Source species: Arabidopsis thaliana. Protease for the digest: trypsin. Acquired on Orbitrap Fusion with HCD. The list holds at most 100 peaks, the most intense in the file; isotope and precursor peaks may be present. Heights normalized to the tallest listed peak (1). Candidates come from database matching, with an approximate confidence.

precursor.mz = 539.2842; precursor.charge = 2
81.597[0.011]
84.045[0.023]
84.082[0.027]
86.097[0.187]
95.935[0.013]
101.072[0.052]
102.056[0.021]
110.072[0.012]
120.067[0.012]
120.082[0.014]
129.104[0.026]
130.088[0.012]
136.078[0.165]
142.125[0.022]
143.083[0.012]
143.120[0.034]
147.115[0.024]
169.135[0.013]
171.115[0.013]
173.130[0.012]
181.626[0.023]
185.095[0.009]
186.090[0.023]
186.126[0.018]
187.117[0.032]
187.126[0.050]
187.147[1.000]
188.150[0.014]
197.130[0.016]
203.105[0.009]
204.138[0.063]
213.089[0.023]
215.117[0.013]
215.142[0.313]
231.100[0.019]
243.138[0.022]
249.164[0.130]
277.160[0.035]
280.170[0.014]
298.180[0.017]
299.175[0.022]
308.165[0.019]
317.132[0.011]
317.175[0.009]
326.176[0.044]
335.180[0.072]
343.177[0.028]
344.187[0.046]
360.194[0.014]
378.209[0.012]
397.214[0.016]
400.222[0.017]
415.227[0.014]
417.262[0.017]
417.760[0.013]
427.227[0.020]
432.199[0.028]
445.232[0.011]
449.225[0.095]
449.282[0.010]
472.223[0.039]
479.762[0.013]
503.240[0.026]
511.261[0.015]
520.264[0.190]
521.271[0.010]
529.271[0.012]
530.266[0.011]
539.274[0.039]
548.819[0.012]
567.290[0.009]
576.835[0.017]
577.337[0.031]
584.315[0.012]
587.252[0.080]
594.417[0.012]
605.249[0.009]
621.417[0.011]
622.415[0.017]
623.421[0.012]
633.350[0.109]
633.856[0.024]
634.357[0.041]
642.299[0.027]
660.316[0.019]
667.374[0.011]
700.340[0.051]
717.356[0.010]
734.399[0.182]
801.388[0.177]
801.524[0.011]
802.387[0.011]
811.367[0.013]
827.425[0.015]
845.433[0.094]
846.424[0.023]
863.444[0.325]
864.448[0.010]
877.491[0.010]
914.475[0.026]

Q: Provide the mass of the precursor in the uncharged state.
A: A neutral mass of 1076.554 Da follows from (m/z − 1.00728) × 2.

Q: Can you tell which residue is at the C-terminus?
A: Lysine, symbol K.

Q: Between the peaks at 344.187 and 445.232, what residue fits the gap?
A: Peak-to-peak difference 101.045; matches threonine (T), residue mass 101.048.

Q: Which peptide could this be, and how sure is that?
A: TLETIANMGK
Probability: 99%

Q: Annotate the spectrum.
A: [(84.045, "immonium E-18"), (84.082, "immonium K-17"), (86.097, "immonium L/I"), (102.056, "immonium E"), (129.104, "y1-18"), (130.088, "y1-17"), (147.115, "y1"), (186.090, "AN internal"), (186.126, "y2-18"), (187.147, "a2"), (188.150, "a2 M+1"), (197.130, "b2-18"), (203.105, "ET-28 internal"), (204.138, "y2"), (213.089, "ET-18 internal"), (215.142, "b2"), (231.100, "ET internal"), (243.138, "LE internal"), (299.175, "IAN internal"), (317.132, "ANM internal"), (317.175, "y6^2+"), (326.176, "b3-18"), (335.180, "y3"), (344.187, "b3"), (400.222, "TIAN internal"), (415.227, "ETIA internal"), (427.227, "b4-18"), (432.199, "y4-17"), (445.232, "b4"), (449.225, "y4"), (479.762, "y9-18^2+"), (503.240, "y5-17"), (520.264, "y5"), (521.271, "y5 M+1"), (633.350, "y6"), (634.357, "y6 M+1"), (734.399, "y7"), (845.433, "y8-18"), (846.424, "y8-17"), (863.444, "y8"), (864.448, "y8 M+1")]

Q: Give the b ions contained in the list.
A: b2, b3 and b4.

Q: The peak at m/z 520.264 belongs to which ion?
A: Identity of m/z 520.264: y5 - the last 5 residues (ANMGK), charge 1+.

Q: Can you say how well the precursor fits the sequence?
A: Compared with the calculated m/z (539.2841), the error amounts to +0.2 ppm.